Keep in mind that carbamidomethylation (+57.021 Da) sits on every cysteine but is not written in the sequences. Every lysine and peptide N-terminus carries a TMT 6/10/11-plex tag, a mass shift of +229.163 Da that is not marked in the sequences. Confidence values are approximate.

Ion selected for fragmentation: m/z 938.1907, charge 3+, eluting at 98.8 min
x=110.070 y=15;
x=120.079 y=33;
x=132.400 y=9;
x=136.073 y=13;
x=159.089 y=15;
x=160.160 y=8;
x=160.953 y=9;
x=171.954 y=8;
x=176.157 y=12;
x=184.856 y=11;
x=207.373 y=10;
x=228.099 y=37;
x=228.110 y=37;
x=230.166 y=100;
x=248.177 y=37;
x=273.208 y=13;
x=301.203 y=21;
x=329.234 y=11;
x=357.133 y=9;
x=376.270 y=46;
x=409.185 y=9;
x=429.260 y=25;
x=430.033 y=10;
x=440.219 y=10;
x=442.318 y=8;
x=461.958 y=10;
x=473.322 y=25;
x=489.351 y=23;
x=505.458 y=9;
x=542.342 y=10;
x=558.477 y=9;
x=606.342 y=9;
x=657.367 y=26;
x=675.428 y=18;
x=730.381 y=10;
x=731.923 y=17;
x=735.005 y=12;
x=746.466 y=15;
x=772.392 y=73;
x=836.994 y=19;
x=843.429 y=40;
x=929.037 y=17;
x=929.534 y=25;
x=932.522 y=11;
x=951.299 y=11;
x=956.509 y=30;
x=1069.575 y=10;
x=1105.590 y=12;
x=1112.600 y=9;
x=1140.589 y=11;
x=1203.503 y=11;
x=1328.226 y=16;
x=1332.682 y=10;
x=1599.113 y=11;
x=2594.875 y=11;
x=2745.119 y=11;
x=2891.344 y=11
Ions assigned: 159.089 imm. W | 230.166 cleaved tag | 273.208 a1+ | 301.203 b1+ | 376.270 y1+ | 429.260 b2+ | 489.351 y2+ | 542.342 b3+ | 657.367 b4+ | 675.428 y3+ | 731.923 y8++ | 746.466 y4+ | 772.392 b5+ | 836.994 y10++ | 843.429 b6+ | 929.037 y12++ | 929.534 y12++ M+1 | 932.522 p-NH3+++ | 956.509 b7+ | 1069.575 b16++ | 1105.590 y7+ | 1112.600 a9+ | 1140.589 b9+
Top candidate: AQLDDALPSPLKETEAWLK
Assignment confidence: 0.99
Mods: only the fixed ones; Formula: C120[13C]12H213N26[15N]3O37; Calculated mass: 2811.5991 Da; Error: -17.3 ppm; Bonds covered: 14 of 18; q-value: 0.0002; Organism: Mus musculus; Observed mass: 2811.550 Da

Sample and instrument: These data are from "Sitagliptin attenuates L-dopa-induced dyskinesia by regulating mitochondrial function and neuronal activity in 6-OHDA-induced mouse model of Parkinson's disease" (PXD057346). Sampled organism(s): Mus musculus. The study tests whether sitagliptin, an antidiabetic drug, reduces L-dopa-induced dyskinesia in a mouse model of Parkinson's disease made by unilateral 6-OHDA lesion. Lesioned mice received L-dopa with vehicle or with sitagliptin for 11 days, and striatal proteomes were compared by TMT 11-plex labelling with high-pH fractionation. Conditions of this sample: run type: fraction series; material: striatum; mixed conditions: vehicle + L-dopa and sitagliptin + L-dopa; fraction: fraction 05. The digestion used trypsin. Fragmentation was carried out by HCD, with Orbitrap Exploris 240 as the instrument.